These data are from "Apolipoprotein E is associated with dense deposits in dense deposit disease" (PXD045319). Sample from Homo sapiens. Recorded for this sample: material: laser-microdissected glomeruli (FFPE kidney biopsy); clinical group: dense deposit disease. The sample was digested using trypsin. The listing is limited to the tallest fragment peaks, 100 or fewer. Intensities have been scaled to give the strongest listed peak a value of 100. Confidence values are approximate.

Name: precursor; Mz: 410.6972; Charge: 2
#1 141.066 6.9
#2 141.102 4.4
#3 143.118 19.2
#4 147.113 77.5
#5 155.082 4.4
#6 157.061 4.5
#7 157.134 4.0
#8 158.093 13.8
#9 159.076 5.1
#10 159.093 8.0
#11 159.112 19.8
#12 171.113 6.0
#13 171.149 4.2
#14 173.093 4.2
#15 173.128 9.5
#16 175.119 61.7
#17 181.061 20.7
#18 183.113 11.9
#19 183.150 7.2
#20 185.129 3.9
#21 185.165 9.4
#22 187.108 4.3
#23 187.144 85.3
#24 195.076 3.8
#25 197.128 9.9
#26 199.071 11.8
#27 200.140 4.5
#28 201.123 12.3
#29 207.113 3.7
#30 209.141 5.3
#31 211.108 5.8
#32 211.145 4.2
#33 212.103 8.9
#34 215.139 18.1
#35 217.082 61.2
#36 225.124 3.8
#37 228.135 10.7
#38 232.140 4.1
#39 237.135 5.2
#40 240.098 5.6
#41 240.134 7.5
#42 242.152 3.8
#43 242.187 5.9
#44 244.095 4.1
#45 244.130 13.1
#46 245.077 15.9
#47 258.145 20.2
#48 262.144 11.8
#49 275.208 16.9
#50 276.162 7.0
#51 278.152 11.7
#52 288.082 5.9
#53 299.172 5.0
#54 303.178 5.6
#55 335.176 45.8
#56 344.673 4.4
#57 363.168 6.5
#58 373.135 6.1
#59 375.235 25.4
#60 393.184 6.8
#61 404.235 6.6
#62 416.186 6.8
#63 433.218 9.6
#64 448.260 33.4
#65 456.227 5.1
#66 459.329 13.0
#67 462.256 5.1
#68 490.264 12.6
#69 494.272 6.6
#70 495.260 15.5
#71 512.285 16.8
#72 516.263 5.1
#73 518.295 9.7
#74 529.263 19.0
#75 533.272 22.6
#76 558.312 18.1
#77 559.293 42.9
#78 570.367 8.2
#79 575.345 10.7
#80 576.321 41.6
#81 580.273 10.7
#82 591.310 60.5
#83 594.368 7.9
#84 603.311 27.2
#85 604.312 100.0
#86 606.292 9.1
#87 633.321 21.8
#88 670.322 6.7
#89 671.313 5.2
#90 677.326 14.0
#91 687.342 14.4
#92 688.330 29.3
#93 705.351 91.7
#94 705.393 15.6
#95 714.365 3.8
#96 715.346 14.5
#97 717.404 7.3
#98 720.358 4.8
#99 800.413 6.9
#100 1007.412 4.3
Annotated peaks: y1 (147.113); a2 (217.082); b2 (245.077); y2 (278.152); int(QLG) (299.172); y3 (335.176); y6-NH3^2+ (344.673); b3 (373.135); y4 (448.260); y5-NH3 (559.293); y5 (576.321); y6-H2O (687.342); y6-NH3 (688.330); y6 (705.351)
First choice: DEQLGMK
Assignment confidence: 0.99
Lower-ranked matches: n/a
Modifications: none
Molecular formula: C33H57N9O13S
Calculated monoisotopic mass: 819.3797 Da
Intensity explained: 31%
Cleavages seen: 6 of 6
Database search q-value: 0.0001
Organism: Homo sapiens
Order taken from the database: none